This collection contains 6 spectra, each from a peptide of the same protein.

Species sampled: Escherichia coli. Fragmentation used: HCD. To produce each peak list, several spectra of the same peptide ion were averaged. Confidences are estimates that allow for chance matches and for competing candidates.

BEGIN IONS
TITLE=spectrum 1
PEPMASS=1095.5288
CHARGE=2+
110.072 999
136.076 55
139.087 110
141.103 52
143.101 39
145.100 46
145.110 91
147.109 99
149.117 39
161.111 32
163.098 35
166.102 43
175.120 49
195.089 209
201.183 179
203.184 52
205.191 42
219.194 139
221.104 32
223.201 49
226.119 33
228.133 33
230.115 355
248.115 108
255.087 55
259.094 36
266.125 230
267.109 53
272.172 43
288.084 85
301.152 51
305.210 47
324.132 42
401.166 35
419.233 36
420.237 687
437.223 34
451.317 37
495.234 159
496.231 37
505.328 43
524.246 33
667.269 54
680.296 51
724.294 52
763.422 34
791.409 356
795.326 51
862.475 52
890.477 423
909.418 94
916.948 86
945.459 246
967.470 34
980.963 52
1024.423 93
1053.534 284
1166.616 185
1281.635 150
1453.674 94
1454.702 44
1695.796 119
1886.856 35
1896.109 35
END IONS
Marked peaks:
mz,ion
110.072,immonium H
136.076,immonium Y
195.089,HG internal
226.119,GAP internal
230.115,y2
259.094,EE internal
266.125,HGA internal
267.109,EH internal
288.084,N[Deamidated]GD internal
301.152,y3
305.210,tag ion
324.132,EHG internal
401.166,LN[Deamidated]GD internal
420.237,b1
495.234,y5
496.231,y5 13C
505.328,a2
763.422,a4
791.409,b4
862.475,a5
890.477,b5
909.418,y9
916.948,b13²⁺
945.459,b14²⁺
980.963,b15²⁺
1024.423,y10
1053.534,b6
1166.616,b7
1281.635,b8
1453.674,b10
1695.796,b12
Potential peptides:
1) [iTRAQ8plex]-DIEEVYLN[Deamidated]GDLEHGAPN | almost certain

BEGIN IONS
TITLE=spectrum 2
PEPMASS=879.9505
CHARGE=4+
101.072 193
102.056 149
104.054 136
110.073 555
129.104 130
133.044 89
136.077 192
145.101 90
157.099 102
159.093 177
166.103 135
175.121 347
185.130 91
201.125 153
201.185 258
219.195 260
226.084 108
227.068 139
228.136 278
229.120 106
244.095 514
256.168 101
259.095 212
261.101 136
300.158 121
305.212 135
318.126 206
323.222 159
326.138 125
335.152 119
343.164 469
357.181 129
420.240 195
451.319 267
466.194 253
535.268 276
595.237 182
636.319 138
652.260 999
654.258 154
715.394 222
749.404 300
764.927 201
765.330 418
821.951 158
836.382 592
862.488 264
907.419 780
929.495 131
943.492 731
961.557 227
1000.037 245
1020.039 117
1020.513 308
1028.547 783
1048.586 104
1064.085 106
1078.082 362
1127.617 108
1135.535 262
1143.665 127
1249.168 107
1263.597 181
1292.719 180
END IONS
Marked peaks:
mz,ion
101.072,immonium Q
102.056,immonium E
104.054,immonium M
110.073,immonium H
129.104,GV-CO internal
133.044,immonium C(cam)
157.099,GV internal
175.121,y1
185.130,IA internal
201.125,SI internal
226.084,NE-H2O internal
228.136,VQ internal
229.120,DI internal
244.095,NE internal
256.168,GVV internal
300.158,EIG internal
305.212,tag ion
318.126,y2-NH3
335.152,y2
343.164,VQD internal
357.181,NEI internal
420.240,b1
466.194,y3
535.268,b2
595.237,y4
636.319,b3
652.260,y5
715.394,b10²⁺
749.404,b4
764.927,b11²⁺
821.951,b12²⁺
836.382,y7
862.488,b5
907.419,y8
943.492,b14²⁺
961.557,b6
1000.037,b15²⁺
1020.039,b16-NH3²⁺
1020.513,y9
1028.547,b16²⁺
1048.586,b7
1078.082,b17²⁺
1127.617,b18²⁺
1135.535,y10
1143.665,b8-H2O
1249.168,b20²⁺
1263.597,y11
1292.719,b9
Potential peptides:
1) [iTRAQ8plex]-DDTILVSIMHVNNEIGVVQDIAAIGEMC[Carbamidomethyl]R | almost certain

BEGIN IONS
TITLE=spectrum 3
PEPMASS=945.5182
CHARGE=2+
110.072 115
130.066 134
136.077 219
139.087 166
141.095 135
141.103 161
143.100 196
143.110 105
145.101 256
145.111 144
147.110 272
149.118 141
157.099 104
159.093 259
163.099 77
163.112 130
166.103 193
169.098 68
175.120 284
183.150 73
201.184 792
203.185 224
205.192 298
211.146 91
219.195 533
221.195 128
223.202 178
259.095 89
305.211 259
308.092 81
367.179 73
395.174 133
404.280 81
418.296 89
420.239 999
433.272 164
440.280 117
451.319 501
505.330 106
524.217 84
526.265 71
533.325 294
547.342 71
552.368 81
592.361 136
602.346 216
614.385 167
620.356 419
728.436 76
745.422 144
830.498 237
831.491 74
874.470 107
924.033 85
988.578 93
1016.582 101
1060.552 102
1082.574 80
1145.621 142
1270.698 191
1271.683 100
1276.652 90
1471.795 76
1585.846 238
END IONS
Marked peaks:
mz,ion
136.077,immonium Y
159.093,immonium W
305.211,tag ion
420.239,b1
451.319,y1
505.330,a2
526.265,PLWE internal
533.325,b2
592.361,a3
602.346,b3-H2O
614.385,y2
620.356,b3
745.422,y3
830.498,b5
831.491,b5 13C
874.470,y4
988.578,a6
1016.582,b6
1060.552,y5
1145.621,b7
1270.698,y7
1271.683,y7 13C
1276.652,b8
Potential peptides:
1) [iTRAQ8plex]-DLSPLWEMYK[iTRAQ8plex] | almost certain

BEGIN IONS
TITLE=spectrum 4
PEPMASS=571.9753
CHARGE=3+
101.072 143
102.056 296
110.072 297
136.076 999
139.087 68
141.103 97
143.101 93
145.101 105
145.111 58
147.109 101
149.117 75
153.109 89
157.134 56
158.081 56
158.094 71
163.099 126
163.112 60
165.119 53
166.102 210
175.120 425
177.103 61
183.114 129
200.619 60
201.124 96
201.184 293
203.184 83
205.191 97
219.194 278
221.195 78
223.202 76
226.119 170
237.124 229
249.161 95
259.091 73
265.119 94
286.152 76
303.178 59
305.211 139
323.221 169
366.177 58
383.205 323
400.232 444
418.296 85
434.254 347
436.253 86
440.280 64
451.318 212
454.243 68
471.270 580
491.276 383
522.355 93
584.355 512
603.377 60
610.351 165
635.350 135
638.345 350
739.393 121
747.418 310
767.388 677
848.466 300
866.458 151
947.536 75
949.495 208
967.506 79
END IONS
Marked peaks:
mz,ion
101.072,immonium Q
102.056,immonium E
136.076,immonium Y
158.094,y1-NH3
175.120,y1
183.114,VT-H2O internal
200.619,y3²⁺
201.124,VT internal
226.119,PQ internal
237.124,TY-CO internal
265.119,TY internal
286.152,y2-NH3
303.178,y2
305.211,tag ion
383.205,y3-NH3
400.232,y3
434.254,b1
454.243,y4-NH3
471.270,y4
491.276,b2
584.355,y5
610.351,a3
638.345,b3
739.393,a4
747.418,y6
767.388,b4
848.466,y7
866.458,b5
947.536,y8
949.495,b6-H2O
967.506,b6
Potential peptides:
1) [iTRAQ8plex]-EGFEVTYLAPQR | almost certain

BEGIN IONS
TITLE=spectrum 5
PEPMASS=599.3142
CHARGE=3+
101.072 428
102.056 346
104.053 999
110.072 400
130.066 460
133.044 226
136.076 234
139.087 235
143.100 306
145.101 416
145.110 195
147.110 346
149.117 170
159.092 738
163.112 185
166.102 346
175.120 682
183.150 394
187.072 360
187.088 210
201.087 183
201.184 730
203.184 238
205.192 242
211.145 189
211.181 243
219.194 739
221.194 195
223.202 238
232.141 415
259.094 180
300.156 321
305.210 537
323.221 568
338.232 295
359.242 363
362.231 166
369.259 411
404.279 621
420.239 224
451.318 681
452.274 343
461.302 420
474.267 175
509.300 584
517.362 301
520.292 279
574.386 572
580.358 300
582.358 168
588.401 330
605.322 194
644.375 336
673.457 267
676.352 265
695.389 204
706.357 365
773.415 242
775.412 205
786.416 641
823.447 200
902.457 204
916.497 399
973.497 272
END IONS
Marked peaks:
mz,ion
101.072,immonium Q
102.056,immonium E
159.092,immonium W
175.120,y1
305.210,tag ion
359.242,y3
452.274,b1
474.267,y4
509.300,b2
644.375,y6
695.389,b3
773.415,y7
823.447,b4
902.457,y8
973.497,y9
Potential peptides:
1) [iTRAQ8plex]-FGWQAEEAVDIAR | almost certain

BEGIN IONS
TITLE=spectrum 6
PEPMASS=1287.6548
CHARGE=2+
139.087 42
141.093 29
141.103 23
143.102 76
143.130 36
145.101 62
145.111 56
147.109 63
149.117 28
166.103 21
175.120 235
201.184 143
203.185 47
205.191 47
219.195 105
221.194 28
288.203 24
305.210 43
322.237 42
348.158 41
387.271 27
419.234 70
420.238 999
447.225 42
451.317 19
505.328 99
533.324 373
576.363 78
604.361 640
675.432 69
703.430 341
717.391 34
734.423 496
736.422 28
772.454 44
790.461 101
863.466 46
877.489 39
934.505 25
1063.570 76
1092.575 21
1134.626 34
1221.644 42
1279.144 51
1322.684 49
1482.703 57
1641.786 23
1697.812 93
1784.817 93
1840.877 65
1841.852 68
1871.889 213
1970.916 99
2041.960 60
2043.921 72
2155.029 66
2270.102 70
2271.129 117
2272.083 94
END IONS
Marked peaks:
mz,ion
175.120,y1
288.203,y2
305.210,tag ion
348.158,PSY internal
387.271,y3
420.238,b1
447.225,PSYV internal
505.328,a2
533.324,b2
576.363,a3
604.361,b3
675.432,a4
703.430,b4
717.391,y6-NH3
734.423,y6
772.454,b5-H2O
790.461,b5
863.466,y7
877.489,b6
934.505,b7
1063.570,y9
1092.575,b9
1134.626,y10
1221.644,y11
1279.144,precursor-NH3²⁺
1322.684,y12
1482.703,y13
1697.812,y16
1784.817,y17
1840.877,b16
1841.852,b16 13C
1871.889,y18
1970.916,y19
2041.960,y20
2155.029,y21
Potential peptides:
1) [iTRAQ8plex]-DLAVSSGSAC[Carbamidomethyl]TSASLEPSYVLR | almost certain

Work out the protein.
Cysteine desulfurase IscS (iscS, P0A6B7).

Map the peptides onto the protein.
FGWQAEEAVDIAR (43-55), EGFEVTYLAPQR (117-128), DDTILVSIMHVNNEIGVVQDIAAIGEMCR (143-171), DIEEVYLNGDLEHGAPN (283-299), DLAVSSGSACTSASLEPSYVLR (319-340), DLSPLWEMYK (382-391).

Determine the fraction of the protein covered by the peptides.
103 of the 404 residues, or 25%.